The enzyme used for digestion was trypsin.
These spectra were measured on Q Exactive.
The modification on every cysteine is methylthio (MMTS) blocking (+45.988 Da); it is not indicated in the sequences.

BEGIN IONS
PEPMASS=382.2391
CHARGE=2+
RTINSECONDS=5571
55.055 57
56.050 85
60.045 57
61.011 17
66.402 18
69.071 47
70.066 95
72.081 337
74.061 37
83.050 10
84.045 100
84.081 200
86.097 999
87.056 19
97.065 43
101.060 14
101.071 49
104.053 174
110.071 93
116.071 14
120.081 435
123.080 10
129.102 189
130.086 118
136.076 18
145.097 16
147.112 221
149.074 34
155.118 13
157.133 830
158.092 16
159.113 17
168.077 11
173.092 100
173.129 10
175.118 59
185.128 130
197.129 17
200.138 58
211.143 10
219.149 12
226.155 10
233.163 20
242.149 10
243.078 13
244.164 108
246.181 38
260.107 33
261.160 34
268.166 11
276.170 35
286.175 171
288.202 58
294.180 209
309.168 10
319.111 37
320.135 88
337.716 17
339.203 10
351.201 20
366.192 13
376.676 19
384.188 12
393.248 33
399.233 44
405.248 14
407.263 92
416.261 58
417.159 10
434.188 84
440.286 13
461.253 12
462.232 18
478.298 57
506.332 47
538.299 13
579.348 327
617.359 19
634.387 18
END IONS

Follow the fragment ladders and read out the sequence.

For the precursor at m/z 382.2391 in charge state 2+, the neutral mass is 762.464 Da.

y series read C-terminus first; origin at water plus a proton (19.018):
y1 147.112: +128.094 = K
y2 294.180: +147.068 = F
y3 407.263: +113.083 = L/I
y4 478.298: +71.035 = A
y5 579.348: +101.050 = T
The whole peptide (MH+) lies 184.12 above the last y ion, matching a mass that would fit A + L/I

Stepping through the b ions from the N-terminus, beginning from a proton (1.007):
b2 185.128: +184.121 = a mass that would fit A + L/I
b3 286.175: +101.047 = T
b? 617.359: +331.184 = residues not identified by this step
Final b -> MH+ less water: 128.10 = K

Putting the steps together: {184.121}TALFK. This is not a full sequence. I and L are not distinguished.

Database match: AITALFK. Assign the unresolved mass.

184.121 Da is AI, whose residues add up to 184.121.
Calculated mass 762.464 Da; observed 762.464 Da.

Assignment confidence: confident
Annotation: y1 (147.11); y2 (294.18); y3 (407.26); y4 (478.30); y5 (579.35); b2 (185.13); b3 (286.18); b6 (617.36); y1-H2O (129.10); y1-NH3 (130.09); y2-H2O (276.17); y6-H2O^2 (337.72); b3-H2O (268.17); b4-H2O (339.20); a2 (157.13); internal TA-CO (145.10); internal TA (173.09); internal LF-CO (233.16); internal LF (261.16); imm(T) (74.06); imm(K-NH3) (84.08); imm(L/I) (86.10); imm(F) (120.08)